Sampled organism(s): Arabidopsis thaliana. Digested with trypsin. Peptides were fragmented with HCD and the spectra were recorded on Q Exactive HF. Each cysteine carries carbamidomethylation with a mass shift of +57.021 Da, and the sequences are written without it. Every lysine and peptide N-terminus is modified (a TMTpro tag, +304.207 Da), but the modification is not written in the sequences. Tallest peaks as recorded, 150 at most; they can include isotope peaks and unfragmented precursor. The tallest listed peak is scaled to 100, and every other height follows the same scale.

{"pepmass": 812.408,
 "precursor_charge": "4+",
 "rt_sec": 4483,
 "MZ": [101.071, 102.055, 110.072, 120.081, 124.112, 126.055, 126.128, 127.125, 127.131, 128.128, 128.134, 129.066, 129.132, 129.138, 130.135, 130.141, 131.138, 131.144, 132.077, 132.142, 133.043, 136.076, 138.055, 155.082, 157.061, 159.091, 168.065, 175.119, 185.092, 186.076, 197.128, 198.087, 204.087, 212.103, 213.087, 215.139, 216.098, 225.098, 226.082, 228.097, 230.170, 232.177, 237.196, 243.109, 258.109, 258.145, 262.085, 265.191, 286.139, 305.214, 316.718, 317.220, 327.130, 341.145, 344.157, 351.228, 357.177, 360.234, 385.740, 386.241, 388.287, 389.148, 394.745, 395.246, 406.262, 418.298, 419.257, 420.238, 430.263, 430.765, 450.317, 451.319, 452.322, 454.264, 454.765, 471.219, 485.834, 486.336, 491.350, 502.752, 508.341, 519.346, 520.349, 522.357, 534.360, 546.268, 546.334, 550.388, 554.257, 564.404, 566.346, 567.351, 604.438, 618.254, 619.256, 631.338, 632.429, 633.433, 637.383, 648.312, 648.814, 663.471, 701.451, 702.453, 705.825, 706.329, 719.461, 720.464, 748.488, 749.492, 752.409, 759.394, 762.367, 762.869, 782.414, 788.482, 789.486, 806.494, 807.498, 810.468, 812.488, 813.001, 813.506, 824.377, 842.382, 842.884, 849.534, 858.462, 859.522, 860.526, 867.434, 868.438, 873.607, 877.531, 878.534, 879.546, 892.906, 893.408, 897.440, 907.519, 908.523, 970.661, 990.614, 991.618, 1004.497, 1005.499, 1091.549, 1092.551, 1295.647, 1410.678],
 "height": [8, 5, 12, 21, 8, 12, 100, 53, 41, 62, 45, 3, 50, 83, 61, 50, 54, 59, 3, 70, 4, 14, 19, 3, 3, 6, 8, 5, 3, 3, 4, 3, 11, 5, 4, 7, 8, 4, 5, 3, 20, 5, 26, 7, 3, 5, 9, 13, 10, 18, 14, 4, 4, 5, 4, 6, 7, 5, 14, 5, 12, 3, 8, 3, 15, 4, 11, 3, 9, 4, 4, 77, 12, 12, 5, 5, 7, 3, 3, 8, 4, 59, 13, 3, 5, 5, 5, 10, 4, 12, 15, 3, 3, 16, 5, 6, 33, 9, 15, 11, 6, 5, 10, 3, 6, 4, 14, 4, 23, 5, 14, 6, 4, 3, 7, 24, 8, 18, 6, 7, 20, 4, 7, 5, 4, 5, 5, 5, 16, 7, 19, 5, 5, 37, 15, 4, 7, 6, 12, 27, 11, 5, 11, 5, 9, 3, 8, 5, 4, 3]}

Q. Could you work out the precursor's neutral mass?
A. 3245.603 Da = 4 × (m/z − 1.00728).

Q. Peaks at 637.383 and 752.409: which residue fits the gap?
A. The gap comes to 115.026. The residue that fits is aspartate (D), residue mass 115.027.

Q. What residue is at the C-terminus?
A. Residue: lysine (K).

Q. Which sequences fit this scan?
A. TLISSAITNQETCLDGFSHDDADK [99%]

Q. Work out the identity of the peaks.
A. 126.128 reporter ion; 129.138 reporter ion; 451.319 y1; 132.142 reporter ion; 128.128 reporter ion; 130.135 reporter ion; 519.346 b2; 131.144 reporter ion; 131.138 reporter ion; 127.125 reporter ion; 130.141 reporter ion; 129.132 reporter ion; 128.134 reporter ion; 127.131 reporter ion; 877.531 b6; 632.429 b3; 788.482 b5-18; 120.081 Imm-F; 867.434 y5; 806.494 b5; 305.214 whole tag; 859.522 b6-18; 878.534 b6 iso1; 406.262 b1; 637.383 y3; 566.346 y2; 719.461 b4; 752.409 y4; 520.349 b2 iso1; 110.072 Imm-H; 452.322 y1 iso1; 990.614 b7; 648.312 y9^2; 286.139 LDG internal; 701.451 b4-18; 262.085 TC internal; 633.433 b3 iso1; 1004.497 y6; 789.486 b5-18 iso1; 502.752 y6^2; 216.098 TN internal; 101.071 Imm-Q; 892.906 y13^2; 215.139 IT internal; 860.526 b6-18 iso1; 243.109 NQ internal; 705.825 y10^2; 893.408 y13^2 iso1; 648.814 y9^2 iso1; 807.498 b5 iso1; 868.438 y5 iso1; 102.055 Imm-E; 842.884 y12^2 iso1; 849.534 a6; 546.268 y7^2; 991.618 b7 iso1; 706.329 y10^2 iso1; 842.382 y12^2; 133.043 Imm-C(cam); 720.464 b4 iso1; 762.367 y11^2; 344.157 TNQ internal; 225.098 SH internal; 197.128 IT-18 internal; 198.087 TN-18 internal; 258.109 QE internal; 389.148 CLD internal; 702.453 b4-18 iso1; 1005.499 y6 iso1; 762.869 y11^2 iso1; 491.350 a2; 567.351 y2 iso1; 604.438 a3

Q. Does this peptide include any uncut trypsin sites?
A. None present.